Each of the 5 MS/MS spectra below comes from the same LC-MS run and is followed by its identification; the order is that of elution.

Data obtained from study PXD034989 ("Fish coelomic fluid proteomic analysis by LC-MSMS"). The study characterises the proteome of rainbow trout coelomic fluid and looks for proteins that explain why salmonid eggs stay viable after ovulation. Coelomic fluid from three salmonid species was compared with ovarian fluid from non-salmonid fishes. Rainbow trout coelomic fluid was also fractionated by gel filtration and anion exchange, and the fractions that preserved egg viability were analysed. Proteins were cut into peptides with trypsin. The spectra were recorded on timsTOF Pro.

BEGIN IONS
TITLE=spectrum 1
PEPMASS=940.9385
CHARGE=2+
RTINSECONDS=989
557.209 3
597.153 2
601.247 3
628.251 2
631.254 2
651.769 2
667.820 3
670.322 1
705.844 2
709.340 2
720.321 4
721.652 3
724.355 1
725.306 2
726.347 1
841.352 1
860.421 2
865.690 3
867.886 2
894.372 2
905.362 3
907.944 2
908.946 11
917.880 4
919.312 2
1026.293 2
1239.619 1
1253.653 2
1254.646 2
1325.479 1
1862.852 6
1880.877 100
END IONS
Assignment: TC(cam)GTHAPYM(ox)RPVYPSK
Match probability: 90%
Labelled peaks:
| m/z | ion |
|---|---|
| 557.209 | b5+ |
| 628.251 | b6+ |
| 725.306 | b7+ |
| 867.886 | b15++ |
| 908.946 | prec-CH4SO++ |
| 1253.653 | y10+ |
| 1254.646 | y10+ isotope |
| 1880.877 | prec+ |

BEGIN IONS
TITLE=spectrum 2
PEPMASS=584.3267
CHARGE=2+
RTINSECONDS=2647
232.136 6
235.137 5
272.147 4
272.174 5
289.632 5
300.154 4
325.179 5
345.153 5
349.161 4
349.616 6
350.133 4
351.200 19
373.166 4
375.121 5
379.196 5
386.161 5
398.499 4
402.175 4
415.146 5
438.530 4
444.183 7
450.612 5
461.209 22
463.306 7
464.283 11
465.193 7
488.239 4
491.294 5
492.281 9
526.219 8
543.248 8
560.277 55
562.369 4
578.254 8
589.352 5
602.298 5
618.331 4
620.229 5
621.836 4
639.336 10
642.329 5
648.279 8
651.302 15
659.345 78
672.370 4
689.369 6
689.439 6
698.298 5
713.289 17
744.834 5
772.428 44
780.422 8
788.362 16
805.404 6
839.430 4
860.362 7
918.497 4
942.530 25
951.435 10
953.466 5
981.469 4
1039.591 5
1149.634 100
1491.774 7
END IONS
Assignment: QPGLLVVGGDGR
Match probability: 99%
Labelled peaks:
| m/z | ion |
|---|---|
| 232.136 | y2+ |
| 379.196 | b4-NH3+ |
| 444.183 | y5-NH3+ |
| 461.209 | y5+ |
| 491.294 | b5-H2O+ |
| 492.281 | b5-NH3+ |
| 543.248 | y6-NH3+ |
| 560.277 | y6+ |
| 659.345 | y7+ |
| 689.439 | b7-H2O+ |
| 772.428 | y8+ |
| 918.497 | b10-H2O+ |
| 942.530 | y10+ |
| 1039.591 | y11+ |

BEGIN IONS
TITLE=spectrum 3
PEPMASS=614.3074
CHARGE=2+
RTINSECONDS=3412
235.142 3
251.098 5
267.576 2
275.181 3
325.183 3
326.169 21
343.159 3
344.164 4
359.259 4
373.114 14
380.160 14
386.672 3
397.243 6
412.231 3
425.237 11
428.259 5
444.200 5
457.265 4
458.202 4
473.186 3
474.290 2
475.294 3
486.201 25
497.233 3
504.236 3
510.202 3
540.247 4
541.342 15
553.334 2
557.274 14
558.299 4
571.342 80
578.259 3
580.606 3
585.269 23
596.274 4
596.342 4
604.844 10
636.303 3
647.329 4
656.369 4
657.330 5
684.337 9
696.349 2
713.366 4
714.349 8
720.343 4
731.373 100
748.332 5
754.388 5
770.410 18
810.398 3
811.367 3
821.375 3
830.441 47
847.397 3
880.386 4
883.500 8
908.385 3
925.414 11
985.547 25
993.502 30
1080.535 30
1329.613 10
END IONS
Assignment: FSYVC(cam)PDLVK
Match probability: 99%
Labelled peaks:
| m/z | ion |
|---|---|
| 326.169 | int. PDL |
| 373.114 | int. C(cam)PD |
| 380.160 | b3-H2O+ |
| 425.237 | int. PDLV |
| 457.265 | y4-NH3+ |
| 474.290 | y4+ |
| 486.201 | int. C(cam)PDL |
| 497.233 | b4+ |
| 510.202 | int. SYVC(cam) |
| 553.334 | y5-H2O+ |
| 571.342 | y5+ |
| 713.366 | y6-H2O+ |
| 714.349 | y6-NH3+ |
| 731.373 | y6+ |
| 830.441 | y7+ |
| 993.502 | y8+ |
| 1080.535 | y9+ |

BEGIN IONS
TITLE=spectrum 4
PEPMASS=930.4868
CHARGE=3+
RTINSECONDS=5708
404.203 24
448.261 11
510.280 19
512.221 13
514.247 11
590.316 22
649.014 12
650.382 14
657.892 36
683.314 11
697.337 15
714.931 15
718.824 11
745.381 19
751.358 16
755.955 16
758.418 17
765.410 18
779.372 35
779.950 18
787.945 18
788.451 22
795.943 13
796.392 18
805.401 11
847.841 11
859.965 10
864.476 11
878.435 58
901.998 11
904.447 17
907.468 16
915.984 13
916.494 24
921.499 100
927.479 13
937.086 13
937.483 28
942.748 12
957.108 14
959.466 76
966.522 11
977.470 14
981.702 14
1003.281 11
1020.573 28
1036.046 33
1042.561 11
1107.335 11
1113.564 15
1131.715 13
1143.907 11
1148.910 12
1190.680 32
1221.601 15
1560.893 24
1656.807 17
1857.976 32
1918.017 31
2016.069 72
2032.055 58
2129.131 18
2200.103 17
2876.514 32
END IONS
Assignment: YIEPIEDVPC(cam)GNIVGLVGVDQYLVK
Match probability: 90%
Labelled peaks:
| m/z | ion |
|---|---|
| 650.382 | y5+ |
| 745.381 | b6+ |
| 765.410 | y6+ |
| 864.476 | y7+ |
| 907.468 | y17-NH3++ |
| 915.984 | y17++ |
| 916.494 | y17++ isotope |
| 921.499 | y8+ |
| 959.466 | b8+ |
| 1020.573 | y9+ |
| 1190.680 | y11+ |
| 1656.807 | b15+ |

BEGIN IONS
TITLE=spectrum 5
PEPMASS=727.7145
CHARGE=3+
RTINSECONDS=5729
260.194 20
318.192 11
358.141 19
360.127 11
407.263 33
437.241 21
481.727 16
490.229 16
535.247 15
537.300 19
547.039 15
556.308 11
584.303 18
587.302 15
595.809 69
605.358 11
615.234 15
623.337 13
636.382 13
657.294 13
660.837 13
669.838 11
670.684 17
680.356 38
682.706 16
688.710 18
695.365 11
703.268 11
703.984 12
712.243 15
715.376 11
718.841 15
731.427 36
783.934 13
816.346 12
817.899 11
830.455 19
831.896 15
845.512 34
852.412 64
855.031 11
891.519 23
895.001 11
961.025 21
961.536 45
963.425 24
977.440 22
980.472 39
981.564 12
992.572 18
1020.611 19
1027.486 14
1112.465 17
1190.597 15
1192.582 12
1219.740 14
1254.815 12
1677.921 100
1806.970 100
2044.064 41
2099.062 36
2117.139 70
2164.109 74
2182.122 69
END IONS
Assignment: M(ox)NLESEIESLKEELIFLK
Match probability: 90%
Labelled peaks:
| m/z | ion |
|---|---|
| 260.194 | y2+ |
| 358.141 | b3-NH3+ |
| 407.263 | y3+ |
| 703.268 | b6-NH3+ |
| 731.427 | y12++ |
| 816.346 | b7-NH3+ |
| 830.455 | y14-H2O++ |
| 891.519 | y7+ |
| 895.001 | y15-H2O++ |
| 1219.740 | y10+ |
| 1677.921 | y14+ |
| 1806.970 | y15+ |